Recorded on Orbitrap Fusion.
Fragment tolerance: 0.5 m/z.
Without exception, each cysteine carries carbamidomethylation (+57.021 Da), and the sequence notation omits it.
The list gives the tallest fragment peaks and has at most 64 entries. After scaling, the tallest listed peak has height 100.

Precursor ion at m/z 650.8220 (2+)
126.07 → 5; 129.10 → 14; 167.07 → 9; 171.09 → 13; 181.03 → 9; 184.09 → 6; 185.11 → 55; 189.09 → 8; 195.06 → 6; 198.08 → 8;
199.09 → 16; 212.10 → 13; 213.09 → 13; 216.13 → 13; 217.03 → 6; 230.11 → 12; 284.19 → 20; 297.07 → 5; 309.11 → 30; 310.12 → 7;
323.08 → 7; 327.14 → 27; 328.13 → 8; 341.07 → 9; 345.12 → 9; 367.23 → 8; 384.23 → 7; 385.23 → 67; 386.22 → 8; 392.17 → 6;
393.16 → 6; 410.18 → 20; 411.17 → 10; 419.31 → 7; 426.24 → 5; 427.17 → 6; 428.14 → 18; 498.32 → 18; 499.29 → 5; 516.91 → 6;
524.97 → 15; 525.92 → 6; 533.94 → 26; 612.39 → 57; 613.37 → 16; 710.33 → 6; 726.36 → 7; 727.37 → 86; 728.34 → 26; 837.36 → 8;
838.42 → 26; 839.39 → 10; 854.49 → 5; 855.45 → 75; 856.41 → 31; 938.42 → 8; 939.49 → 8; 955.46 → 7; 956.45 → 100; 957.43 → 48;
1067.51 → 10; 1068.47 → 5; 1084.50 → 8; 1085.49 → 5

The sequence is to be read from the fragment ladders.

The precursor ion (m/z 650.8220, charge 2+) has a neutral mass of 1299.629 Da.

Here is the y series, read from the C-terminus and starting from water plus a proton (19.018):
y 185.11: +166.09 = a stretch of undetermined residues
y 284.19: +99.08 = V
y 385.23: +101.04 = T
y 498.32: +113.09 = L/I
y 612.39: +114.07 = N
y 727.37: +114.98 = D
y 855.45: +128.08 = K/Q
y 956.45: +101.00 = T
y 1084.50: +128.05 = K/Q
Subtract the last y ion from the whole peptide (MH+): 216.14 = a gap (could be D + T, or E + S, in either order)

b series | from N-terminus | start H+ (1.007):
b2 217.03: +216.02 = a gap (could be D + T, or E + S, in either order)
b3 345.12: +128.09 = K/Q

Together the steps give {216.02}(K/Q)T(K/Q)DNLTV{166.09}, with each open stretch written as its mass. L = Leu or Ile.

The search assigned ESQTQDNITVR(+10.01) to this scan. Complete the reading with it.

216.02 = ES (calculated 216.075)
166.09 = R(+10.01) (calculated 166.109)
Peptide mass: 1299.629 Da (calculated).

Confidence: firm
Marked peaks:
167.07  y1-H2O
185.11  y1
189.09  a2
199.09  b2-H2O
217.03  b2
284.19  y2
327.14  b3-H2O
345.12  b3
367.23  y3-H2O
385.23  y3
386.22  y3 M+1
419.31  y7-H2O^2+
428.14  b4-H2O
498.32  y4
499.29  y4 M+1
533.94  y9-H2O^2+
612.39  y5
613.37  y5 M+1
710.33  y6-NH3
727.37  y6
728.34  y6 M+1
837.36  y7-H2O
838.42  y7-NH3
839.39  y7-NH3 M+1
855.45  y7
856.41  y7 M+1
938.42  y8-H2O
956.45  y8
957.43  y8 M+1
1067.51  y9-NH3
1068.47  y9-NH3 M+1
1084.50  y9
1085.49  y9 M+1